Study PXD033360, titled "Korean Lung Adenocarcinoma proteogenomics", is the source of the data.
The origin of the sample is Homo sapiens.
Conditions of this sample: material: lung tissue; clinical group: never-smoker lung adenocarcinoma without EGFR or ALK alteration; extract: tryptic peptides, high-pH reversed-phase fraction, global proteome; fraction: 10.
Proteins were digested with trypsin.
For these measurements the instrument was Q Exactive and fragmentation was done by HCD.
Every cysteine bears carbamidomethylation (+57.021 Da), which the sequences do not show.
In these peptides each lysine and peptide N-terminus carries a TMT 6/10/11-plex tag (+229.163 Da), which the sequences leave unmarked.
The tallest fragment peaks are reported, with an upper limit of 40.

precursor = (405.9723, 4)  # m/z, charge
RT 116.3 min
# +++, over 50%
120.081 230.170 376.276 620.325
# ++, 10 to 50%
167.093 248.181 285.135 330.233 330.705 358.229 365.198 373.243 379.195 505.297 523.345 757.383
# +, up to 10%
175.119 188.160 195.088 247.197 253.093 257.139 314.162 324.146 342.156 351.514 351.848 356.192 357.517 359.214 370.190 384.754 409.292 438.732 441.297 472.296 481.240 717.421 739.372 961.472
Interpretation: QFDHFGHFK
Match confidence: firm, 99%
Other contenders: -
Chemical formula: C72[13C]8H111N17[15N]2O17
Precursor error: -0.8 ppm
Precursor neutral mass: 1619.860 Da
Residues the ladder does not order: none
Identified fragments: 376.276 (y1+ +K), 523.345 (y2+ +F), 330.705 (y3++ +H), 717.421 (y4+ +G), 359.214 (y4++), 358.229 (b1+ +Q), 505.297 (b2+ +F), 620.325 (b3+ +D), 757.383 (b4+ +H), 379.195 (b4++), 961.472 (b6+ +FG), 481.240 (b6++), 739.372 (b4-H2O+), 370.190 (b4-H2O++), 330.233 (a1+), 167.093 (int(GH-CO)), 195.088 (int(GH)), 253.093 (int(DH)), 257.139 (int(HF-CO)), 285.135 (int(HF)), 342.156 (int(HFG)), 120.081 (imm(F)), 230.170 (whole tag)